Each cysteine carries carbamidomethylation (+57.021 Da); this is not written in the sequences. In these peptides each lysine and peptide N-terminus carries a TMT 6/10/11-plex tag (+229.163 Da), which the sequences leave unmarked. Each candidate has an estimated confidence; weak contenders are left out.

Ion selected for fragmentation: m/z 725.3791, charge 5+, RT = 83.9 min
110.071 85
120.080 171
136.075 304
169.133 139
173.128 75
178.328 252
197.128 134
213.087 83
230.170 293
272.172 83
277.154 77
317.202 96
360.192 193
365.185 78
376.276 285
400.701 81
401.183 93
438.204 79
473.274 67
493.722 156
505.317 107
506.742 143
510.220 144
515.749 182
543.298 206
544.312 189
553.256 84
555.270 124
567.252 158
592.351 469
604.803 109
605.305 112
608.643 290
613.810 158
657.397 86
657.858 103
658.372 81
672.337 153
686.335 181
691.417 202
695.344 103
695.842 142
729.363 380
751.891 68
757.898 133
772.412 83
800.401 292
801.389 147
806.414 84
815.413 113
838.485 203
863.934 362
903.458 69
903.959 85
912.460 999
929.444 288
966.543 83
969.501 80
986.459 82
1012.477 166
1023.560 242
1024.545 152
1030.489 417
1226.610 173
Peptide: SPEEGAETPVYLALLPPDAEGPHGQFVSEK
How sure: 99%
Molecular formula: C158[13C]8H254N36[15N]2O52
Calculated mass: 3621.8608 Da
Cleavages seen: 20 of 29
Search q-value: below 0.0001
From protein: Carbonyl reductase [NADPH] 1 (CBR1, P16152)
Residues: 243-272
Neutral mass: 3621.859 Da
Residues the ladder does not order: P2-E3, P9-V10, Y11-L15, A19-E20, G21-H23
Peak annotations:
| m/z | ion |
|---|---|
| 110.07 | H immonium |
| 120.08 | F immonium |
| 136.08 | Y immonium |
| 169.13 | internal PV-CO |
| 197.13 | internal PV |
| 213.09 | internal PD |
| 230.17 | tag ion |
| 277.15 | internal YL |
| 317.20 | b1 |
| 360.19 | internal PVY |
| 376.28 | y1 |
| 473.27 | internal PVYL |
| 505.32 | y2 |
| 510.22 | internal PPDAE |
| 543.30 | b3 |
| 544.31 | internal PVYLA |
| 592.35 | y3 |
| 608.64 | y15(3+) |
| 657.40 | internal PVYLAL |
| 657.86 | y10(2+) |
| 672.34 | b4 |
| 691.42 | y4 |
| 729.36 | b5 |
| 757.90 | y12(2+) |
| 800.40 | b6 |
| 806.41 | y13-H2O(2+) |
| 815.41 | y13(2+) |
| 838.49 | y5 |
| 863.93 | y14(2+) |
| 903.46 | y15-H2O(2+) |
| 903.96 | y15-NH3(2+) |
| 912.46 | y15(2+) |
| 929.44 | b7 |
| 966.54 | y6 |
| 1012.48 | b8-H2O |
| 1023.56 | y7 |
| 1030.49 | b8 |
| 1226.61 | b10 |

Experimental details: This one is from Homo sapiens. Conditions of this sample: material: cultured cells. The proteins underwent trypsin digestion. These are HCD spectra acquired on Orbitrap Fusion Lumos.